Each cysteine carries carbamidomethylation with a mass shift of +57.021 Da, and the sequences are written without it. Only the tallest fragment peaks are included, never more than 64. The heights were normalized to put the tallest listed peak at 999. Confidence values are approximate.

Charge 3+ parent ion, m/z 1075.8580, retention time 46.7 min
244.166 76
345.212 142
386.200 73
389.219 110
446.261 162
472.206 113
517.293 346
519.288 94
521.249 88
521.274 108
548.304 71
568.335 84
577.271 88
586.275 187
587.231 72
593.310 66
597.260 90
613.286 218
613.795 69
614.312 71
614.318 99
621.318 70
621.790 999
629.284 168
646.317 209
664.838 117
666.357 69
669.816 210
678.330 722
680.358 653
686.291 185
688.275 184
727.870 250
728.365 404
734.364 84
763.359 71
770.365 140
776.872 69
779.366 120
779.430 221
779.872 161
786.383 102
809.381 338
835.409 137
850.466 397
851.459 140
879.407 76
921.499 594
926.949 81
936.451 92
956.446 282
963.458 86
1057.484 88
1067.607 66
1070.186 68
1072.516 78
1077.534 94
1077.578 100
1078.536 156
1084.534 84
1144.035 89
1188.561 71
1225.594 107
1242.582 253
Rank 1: QIFQEYFTNAIVDVQEDTYAAVYATTPK
Estimated probability: 0.99
Modified residues: none; Formula: C148H217N33O48; Theoretical neutral mass: 3224.5554 Da; Bond coverage: 16 of 27; Precursor neutral mass: 3224.552 Da; Residues whose order the peaks leave open: Q1-F3, Q4-E5, N9-A10, I11-V14, Q15-D17, T18-Y19, P27-K28
Annotated peaks: 244.166 (y2) | 345.212 (y3) | 389.219 (b3) | 446.261 (y4) | 472.206 (DVQE internal) | 517.293 (y5) | 593.310 (y11^2) | 629.284 (b5-NH3) | 646.317 (b5) | 680.358 (y6) | 770.365 (y14-H2O^2) | 779.366 (y14^2) | 779.430 (y7) | 779.872 (y14^2 13C) | 809.381 (b6) | 850.466 (y8) | 921.499 (y9) | 926.949 (y17-H2O^2) | 956.446 (b7) | 1057.484 (b8) | 1070.186 (prec-NH3^3) | 1242.582 (b10)

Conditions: The sample comes from Flavobacterium sp. F52. Experimental condition: strain: DSM2064 (UW101); material: whole cells; medium: minimal A medium with xyloglucan. The proteins were cleaved with trypsin. Instrument used: Orbitrap Fusion.